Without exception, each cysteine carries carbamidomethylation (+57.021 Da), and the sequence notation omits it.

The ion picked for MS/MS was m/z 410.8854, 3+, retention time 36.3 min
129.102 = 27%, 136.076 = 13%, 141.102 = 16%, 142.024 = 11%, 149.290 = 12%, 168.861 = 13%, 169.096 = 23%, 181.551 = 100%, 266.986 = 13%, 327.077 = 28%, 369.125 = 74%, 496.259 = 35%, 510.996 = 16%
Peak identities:
y9++: 496.259
b2: 169.096
a2: 141.102
Call: APAPPAM[Oxidation]HAVPR
ID confidence: 60%

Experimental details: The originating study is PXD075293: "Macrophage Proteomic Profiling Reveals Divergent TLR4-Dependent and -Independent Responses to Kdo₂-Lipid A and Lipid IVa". Sample origin: Mus musculus. For digestion, trypsin was used. Tandem mass spectra were obtained on LTQ Orbitrap Elite by means of HCD fragmentation.